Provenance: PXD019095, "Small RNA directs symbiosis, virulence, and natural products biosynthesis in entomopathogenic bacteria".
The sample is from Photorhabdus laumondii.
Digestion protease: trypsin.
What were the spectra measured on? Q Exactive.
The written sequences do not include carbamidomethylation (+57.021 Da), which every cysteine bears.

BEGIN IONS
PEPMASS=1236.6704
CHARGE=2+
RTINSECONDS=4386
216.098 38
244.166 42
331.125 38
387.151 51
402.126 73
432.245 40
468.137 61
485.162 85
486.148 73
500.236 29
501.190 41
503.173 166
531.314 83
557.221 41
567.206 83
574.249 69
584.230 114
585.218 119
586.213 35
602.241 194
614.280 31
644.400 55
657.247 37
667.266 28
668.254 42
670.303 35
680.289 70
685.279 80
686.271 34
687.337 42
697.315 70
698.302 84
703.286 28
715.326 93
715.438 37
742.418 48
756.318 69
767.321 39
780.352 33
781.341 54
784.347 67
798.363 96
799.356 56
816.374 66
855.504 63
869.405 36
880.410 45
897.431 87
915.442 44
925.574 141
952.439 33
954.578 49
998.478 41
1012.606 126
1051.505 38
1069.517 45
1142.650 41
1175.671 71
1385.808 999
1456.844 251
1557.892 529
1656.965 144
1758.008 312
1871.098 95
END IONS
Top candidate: TNDGDVITVTAPLYSPLAIVTSPK [near certain]
Calculated mass: 2471.3159 Da
Matched intensity: 79%
Bond coverage: 17 of 23
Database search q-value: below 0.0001
Source protein: TonB-dependent copper receptor (GPY51_04835, A0A6L9JHA7)
Location: 49-72
Taxon: Photorhabdus laumondii
Neutral mass: 2471.326 Da
Identified fragments: [(1385.808, "y13+"), (1557.892, "y15+"), (1758.008, "y17+"), (1456.844, "y14+"), (602.241, "b6+"), (503.173, "b5+"), (1656.965, "y16+"), (925.574, "y9+"), (1012.606, "y10+"), (585.218, "b6-NH3+"), (584.230, "b6-H2O+"), (798.363, "b8-H2O+"), (1871.098, "y18+"), (715.326, "b7+"), (897.431, "b9-H2O+"), (485.162, "b5-H2O+"), (698.302, "b7-NH3+"), (531.314, "y5+"), (486.148, "b5-NH3+"), (402.126, "NDGD internal"), (1175.671, "y11+"), (697.315, "b7-H2O+"), (574.249, "a6+"), (816.374, "b8+"), (799.356, "b8-NH3+"), (644.400, "y6+"), (387.151, "DGDV internal"), (1069.517, "b11-H2O+"), (915.442, "b9+"), (244.166, "y2+"), (687.337, "a7+"), (998.478, "b10-H2O+"), (432.245, "y4+"), (216.098, "b2+"), (331.125, "b3+"), (715.438, "y7+"), (586.213, "b6-NH3+ M+1")]